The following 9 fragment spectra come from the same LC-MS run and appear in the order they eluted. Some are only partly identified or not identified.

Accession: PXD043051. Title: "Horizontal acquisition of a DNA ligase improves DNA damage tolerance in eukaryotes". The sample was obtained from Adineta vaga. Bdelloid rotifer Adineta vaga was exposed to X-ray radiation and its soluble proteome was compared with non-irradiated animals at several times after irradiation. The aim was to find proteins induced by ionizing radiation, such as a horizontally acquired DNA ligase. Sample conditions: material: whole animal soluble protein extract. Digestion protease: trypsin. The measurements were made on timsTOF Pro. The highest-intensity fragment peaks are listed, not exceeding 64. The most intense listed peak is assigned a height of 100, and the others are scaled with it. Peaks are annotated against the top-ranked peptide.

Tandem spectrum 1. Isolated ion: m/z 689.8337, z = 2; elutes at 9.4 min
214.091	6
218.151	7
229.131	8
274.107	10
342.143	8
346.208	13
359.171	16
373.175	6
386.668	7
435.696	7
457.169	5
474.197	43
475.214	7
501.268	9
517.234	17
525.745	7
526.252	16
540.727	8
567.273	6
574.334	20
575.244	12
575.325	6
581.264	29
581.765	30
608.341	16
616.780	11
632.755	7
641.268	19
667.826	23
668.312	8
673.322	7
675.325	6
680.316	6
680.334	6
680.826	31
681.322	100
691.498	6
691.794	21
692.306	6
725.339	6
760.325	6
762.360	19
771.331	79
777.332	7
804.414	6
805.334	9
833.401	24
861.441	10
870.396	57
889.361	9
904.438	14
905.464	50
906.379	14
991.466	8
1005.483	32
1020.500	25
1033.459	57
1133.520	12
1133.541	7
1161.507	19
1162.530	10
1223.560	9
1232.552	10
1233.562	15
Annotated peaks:
574.33 y5
804.41 y7
905.46 y8
1020.50 y9
359.17 b3
474.20 b4
575.24 b5
805.33 b7
906.38 b8
1133.52 b10
229.13 y2-NH3
342.14 b3-NH3
457.17 b4-NH3
889.36 b8-NH3
680.83 precursor-H2O++
681.32 precursor-NH3++
Interpretation: RSDDTTETLNAR (90%)
Elemental formula: C53H91N19O24; Precursor mass error: +3.2 ppm; Residues whose order the peaks leave open: R1-D3, T6-E7, L9-N10, A11-R12
Likely also present: PATRDDDVYQAK, charge 2, m/z 689.84; its peaks: y2 218.15, y3 346.21, y5 608.34, b7 771.33, b8 870.40, b9 1033.46, b11 1232.55

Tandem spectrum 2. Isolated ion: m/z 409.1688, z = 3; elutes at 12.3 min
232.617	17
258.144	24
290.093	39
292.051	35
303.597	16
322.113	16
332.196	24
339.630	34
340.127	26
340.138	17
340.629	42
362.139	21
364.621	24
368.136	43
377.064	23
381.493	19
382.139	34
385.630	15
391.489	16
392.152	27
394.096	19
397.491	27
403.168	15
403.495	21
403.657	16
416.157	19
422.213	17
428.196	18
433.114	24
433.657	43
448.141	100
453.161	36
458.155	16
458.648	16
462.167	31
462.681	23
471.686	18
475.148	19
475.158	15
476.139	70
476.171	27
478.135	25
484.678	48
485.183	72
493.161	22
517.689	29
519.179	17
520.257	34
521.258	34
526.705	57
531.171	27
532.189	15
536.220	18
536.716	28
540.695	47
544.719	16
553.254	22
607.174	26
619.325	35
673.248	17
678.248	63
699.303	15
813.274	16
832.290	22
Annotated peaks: -
Interpretation: no peptide assigned

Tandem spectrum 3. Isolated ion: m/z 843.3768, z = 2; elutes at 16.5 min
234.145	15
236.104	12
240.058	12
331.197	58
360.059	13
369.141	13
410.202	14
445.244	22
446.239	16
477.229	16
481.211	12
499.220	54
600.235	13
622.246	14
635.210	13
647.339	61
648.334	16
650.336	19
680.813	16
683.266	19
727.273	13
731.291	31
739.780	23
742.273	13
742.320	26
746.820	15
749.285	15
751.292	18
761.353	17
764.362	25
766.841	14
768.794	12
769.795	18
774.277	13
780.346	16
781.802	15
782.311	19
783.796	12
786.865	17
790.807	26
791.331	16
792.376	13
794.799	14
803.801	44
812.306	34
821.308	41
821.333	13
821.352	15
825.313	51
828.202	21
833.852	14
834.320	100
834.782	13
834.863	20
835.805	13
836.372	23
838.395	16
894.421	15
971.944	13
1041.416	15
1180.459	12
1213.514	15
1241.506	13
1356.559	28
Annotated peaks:
234.15 y2
331.20 y3
445.24 y4
647.34 y6
764.36 b6
1241.51 b10
1213.51 a10
834.86 precursor-NH3++
Interpretation: REEYSVC(+57.02)DTTNPSK (55%)

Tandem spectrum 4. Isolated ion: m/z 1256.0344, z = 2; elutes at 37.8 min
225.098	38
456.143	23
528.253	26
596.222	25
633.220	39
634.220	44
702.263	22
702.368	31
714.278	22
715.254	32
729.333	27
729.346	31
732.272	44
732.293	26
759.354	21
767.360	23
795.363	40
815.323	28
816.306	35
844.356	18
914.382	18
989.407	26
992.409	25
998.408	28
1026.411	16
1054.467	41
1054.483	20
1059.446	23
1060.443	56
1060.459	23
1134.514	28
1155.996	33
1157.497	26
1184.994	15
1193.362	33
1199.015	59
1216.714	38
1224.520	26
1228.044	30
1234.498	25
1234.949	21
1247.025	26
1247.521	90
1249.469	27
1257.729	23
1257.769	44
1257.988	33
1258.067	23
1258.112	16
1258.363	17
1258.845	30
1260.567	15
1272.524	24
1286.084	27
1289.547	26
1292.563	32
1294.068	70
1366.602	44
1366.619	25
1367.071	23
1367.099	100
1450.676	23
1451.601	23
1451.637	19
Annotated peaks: -
Interpretation: unassigned

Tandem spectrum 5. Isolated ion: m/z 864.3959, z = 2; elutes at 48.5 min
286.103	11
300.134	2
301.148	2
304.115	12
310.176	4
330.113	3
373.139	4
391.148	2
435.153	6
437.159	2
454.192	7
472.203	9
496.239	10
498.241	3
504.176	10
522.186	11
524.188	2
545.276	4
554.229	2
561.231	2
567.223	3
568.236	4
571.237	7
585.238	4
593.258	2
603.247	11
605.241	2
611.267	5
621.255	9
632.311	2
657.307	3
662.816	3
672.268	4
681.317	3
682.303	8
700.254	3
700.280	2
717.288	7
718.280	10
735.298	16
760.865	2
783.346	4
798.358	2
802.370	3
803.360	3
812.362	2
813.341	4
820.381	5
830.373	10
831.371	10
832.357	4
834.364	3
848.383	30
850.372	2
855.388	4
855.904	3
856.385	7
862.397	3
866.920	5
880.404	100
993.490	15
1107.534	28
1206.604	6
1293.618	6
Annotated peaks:
310.18 y2
496.24 y4
611.27 y5
1206.60 y11
304.12 b3
435.15 b4
522.19 b5
862.40 b8
593.26 y5-H2O
848.38 y8-H2O
812.36 y15-NH3++
286.10 b3-H2O
504.18 b5-H2O
855.39 precursor-H2O++
Interpretation: SSEMSINIPTGDGEYK (90%)
Elemental formula: C72H114N18O29S; Precursor mass error: +3.0 ppm; Residues whose order the peaks leave open: S1-E3, I6-I8, P9-G11, G13-E14, Y15-K16

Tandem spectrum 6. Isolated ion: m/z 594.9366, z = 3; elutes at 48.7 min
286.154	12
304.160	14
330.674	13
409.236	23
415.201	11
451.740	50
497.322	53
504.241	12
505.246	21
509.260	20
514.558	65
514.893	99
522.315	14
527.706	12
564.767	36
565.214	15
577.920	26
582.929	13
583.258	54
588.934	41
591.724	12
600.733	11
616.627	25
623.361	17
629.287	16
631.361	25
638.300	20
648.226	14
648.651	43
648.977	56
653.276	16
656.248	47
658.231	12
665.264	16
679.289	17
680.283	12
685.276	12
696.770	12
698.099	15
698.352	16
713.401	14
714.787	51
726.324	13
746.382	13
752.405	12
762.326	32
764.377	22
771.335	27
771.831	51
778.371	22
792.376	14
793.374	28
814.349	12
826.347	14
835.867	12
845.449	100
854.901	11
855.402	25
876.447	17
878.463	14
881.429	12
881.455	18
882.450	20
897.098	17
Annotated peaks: -
Interpretation: unknown

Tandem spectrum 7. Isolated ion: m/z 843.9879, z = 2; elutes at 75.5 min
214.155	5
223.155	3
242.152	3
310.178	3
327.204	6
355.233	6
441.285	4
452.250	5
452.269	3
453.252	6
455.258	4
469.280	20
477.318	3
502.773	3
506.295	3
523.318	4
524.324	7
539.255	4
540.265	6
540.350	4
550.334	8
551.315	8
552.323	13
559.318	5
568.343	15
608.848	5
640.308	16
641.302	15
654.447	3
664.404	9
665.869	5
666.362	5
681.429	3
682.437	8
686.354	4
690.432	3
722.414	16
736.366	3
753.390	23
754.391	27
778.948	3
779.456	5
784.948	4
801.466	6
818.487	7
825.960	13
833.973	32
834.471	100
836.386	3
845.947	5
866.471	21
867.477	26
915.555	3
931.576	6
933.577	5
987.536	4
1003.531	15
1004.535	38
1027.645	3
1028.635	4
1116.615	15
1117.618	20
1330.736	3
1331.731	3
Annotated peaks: -
Interpretation: unidentified

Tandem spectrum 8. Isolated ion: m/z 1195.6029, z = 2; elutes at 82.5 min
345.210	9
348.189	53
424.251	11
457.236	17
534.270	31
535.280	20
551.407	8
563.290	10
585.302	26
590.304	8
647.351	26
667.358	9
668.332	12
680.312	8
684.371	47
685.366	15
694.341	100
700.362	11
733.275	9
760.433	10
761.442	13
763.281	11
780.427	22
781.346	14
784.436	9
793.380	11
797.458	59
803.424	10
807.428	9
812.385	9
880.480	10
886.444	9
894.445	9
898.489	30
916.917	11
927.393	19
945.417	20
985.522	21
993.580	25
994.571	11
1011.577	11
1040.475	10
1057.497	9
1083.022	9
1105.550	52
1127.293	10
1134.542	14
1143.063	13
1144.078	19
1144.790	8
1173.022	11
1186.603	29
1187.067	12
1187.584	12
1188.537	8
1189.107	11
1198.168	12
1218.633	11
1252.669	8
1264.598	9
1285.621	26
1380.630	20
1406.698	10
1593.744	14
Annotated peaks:
694.34 y6
807.43 y7
894.45 y8
1105.55 y10
1218.63 y11
781.35 b6
1057.50 b8
1285.62 b10
927.39 b7-NH3
1040.48 b8-NH3
1187.07 precursor-NH3++
Interpretation: YFLNDQYIDIPNSIPYSEAK (90%)
Elemental formula: C111H160N24O35; Precursor mass error: +18.2 ppm; Residues whose order the peaks leave open: Y1-Q6, Y7-I8, P11-N12, P15-K20

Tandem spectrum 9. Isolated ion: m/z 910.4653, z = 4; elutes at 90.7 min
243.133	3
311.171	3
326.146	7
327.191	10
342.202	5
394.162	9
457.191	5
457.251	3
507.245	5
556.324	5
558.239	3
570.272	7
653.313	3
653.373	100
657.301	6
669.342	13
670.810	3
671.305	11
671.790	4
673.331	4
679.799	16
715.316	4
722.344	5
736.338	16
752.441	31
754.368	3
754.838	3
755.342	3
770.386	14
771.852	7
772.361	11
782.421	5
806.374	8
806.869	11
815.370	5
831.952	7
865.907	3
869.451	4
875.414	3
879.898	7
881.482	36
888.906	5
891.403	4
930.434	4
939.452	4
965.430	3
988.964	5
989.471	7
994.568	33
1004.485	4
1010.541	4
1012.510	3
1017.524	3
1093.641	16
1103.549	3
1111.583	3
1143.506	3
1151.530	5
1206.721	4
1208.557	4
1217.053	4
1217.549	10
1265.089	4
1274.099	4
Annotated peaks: -
Interpretation: unidentified